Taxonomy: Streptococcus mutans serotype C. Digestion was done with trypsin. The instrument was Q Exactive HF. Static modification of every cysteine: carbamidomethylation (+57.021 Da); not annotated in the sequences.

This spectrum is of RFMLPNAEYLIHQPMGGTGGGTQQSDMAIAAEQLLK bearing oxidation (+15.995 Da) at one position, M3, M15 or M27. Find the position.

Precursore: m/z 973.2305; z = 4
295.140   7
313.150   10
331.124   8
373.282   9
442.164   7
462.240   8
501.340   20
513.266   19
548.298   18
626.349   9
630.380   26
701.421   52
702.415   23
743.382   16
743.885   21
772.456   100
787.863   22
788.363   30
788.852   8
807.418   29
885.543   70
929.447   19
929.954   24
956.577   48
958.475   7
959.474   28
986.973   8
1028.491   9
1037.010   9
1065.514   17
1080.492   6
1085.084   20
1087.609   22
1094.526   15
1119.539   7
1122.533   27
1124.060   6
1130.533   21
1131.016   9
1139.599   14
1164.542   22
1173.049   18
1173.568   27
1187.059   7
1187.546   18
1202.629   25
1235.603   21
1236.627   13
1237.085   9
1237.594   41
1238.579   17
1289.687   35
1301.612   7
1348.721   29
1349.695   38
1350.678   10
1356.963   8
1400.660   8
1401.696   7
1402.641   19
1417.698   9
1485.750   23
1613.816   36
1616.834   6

The site is M15: RFMLPNAEYLIHQPM(ox)GGTGGGTQQSDMAIAAEQLLK. The observation of b13^2+ at 807.418, b11 at 1348.721 and b13 at 1613.816 is consistent with M15 and inconsistent with M3. Judged by y10 at 1087.609, y11 at 1202.629 and y12 at 1289.687, the fit is to M15 and not to M27.

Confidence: confident, 99%
Peak assignments: 373.282: y3, 501.340: y4, 630.380: y5, 701.421: y6, 772.456: y7, 885.543: y8, 956.577: y9, 1087.609: y10, 1202.629: y11, 1289.687: y12, 548.298: b4, 959.474: b8, 1122.533: b9, 1235.603: b10, 1348.721: b11, 1485.750: b12, 743.382: b12^2+, 1613.816: b13, 807.418: b13^2+, 929.447: b15^2+, 1037.010: b18^2+, 1065.514: b19^2+, 1173.049: b22^2+, 1237.085: b23^2+, 1130.533: b32^3+, 1028.491: b18-NH3^2+, 1164.542: b22-NH3^2+, 331.124: internal QSD, 743.885: b12^2+ M+1, 929.954: b15^2+ M+1